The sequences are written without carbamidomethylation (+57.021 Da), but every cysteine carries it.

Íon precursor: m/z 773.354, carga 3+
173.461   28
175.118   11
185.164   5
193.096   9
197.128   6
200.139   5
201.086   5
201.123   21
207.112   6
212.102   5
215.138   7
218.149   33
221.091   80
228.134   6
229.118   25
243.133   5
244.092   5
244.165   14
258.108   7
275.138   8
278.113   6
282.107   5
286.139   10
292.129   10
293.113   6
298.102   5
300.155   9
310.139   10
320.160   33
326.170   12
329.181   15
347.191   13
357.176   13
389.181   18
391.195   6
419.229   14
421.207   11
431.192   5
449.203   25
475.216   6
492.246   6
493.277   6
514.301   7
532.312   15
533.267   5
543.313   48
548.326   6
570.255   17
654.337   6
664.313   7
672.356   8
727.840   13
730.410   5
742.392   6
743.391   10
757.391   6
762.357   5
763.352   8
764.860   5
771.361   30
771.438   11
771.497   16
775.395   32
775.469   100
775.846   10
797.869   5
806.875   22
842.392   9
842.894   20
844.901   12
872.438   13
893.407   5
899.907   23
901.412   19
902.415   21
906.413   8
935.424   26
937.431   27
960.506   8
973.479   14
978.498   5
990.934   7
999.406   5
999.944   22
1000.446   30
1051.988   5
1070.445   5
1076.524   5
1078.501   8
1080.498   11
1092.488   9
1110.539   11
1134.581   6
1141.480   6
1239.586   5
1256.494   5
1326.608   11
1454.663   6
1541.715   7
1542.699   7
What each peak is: 218.149 (y2 +AK), 347.191 (y3 +E), 543.313 (y5 +PV), 672.356 (y6 +E), 743.391 (y7 +A), 872.438 (y8 +E), 973.479 (y9 +T), 1110.539 (y10 +H), 1239.586 (y11 +E), 1326.608 (y12 +S), 1454.663 (y14 +GA), 727.840 (y14^2), 1541.715 (y15 +S), 771.361 (y15^2), 806.875 (y16^2 +A), 842.392 (y17^2 +A), 899.907 (y18^2 +D), 935.424 (y19^2 +A), 999.944 (y20^2 +E), 221.091 (b2 +YG), 320.160 (b3 +V), 449.203 (b4 +E), 200.139 (y2-18), 201.123 (y2-17), 329.181 (y3-18), 762.357 (y15-18^2), 797.869 (y16-18^2), 990.934 (y20-18^2), 431.192 (b4-18), 193.096 (a2), 421.207 (a4), 197.128 (int. PV), 201.086 (int. EA), 229.118 (int. VE), 258.108 (int. ADA), 286.139 (int. GVE), 300.155 (int. VEA), 326.170 (int. EPV), 357.176 (int. GVEA), 1000.446 (y20^2 M+1)
Likeliest peptide: YGVEADAASGASEHTEAEPVEAK
Probability: 0.99
Molecular formula: C97H148N26O40; Calculated mass: 2317.0346 Da; Intensity explained: 50%; Backbone bonds with an ion: 18 of 22; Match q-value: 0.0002

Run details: The peptides come from proteins digested with trypsin. Instrument used: Orbitrap Fusion. Fragmentation used: HCD.